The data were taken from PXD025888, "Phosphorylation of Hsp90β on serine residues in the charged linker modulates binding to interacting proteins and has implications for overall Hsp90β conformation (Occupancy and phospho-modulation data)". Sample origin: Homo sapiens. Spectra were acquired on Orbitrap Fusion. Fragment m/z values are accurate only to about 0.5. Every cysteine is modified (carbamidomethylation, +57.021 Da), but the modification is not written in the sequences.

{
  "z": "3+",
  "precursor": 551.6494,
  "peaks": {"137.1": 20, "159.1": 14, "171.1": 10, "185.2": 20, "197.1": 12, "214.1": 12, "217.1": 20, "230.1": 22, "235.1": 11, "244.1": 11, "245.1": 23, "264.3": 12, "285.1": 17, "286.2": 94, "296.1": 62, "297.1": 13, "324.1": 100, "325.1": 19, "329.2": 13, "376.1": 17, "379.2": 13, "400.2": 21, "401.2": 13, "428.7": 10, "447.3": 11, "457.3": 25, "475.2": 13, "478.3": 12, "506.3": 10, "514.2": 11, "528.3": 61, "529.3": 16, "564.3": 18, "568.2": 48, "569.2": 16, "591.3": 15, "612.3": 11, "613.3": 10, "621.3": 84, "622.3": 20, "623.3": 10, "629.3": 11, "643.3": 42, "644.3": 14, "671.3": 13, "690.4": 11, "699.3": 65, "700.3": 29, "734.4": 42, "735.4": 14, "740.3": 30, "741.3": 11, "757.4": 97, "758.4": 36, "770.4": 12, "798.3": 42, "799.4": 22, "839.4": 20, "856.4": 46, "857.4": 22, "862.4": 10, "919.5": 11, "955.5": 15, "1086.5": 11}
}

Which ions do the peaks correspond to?
185.2  y1
286.2  y2
296.1  b5++
379.2  b3
514.2  y13+++
564.3  y4
591.3  b5
621.3  y5
622.3  y5 M+1
690.4  b6
734.4  y6
735.4  y6 M+1
770.4  y13++
862.4  y7
919.5  b8

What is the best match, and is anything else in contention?
- IK[Label:13C(6)15N(2)]ELVVTQLGYDTR[Label:13C(6)15N(4)] (confidence 0.99)

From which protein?
ATP-dependent 6-phosphofructokinase, platelet type (PFKP, Q01813), residues 288 to 301.

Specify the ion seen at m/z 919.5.
m/z 919.5 is due to b8, that is, the first 8 residues (IKELVVTQ), charge 1+.

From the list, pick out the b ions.
b3, b5, b6 and b8.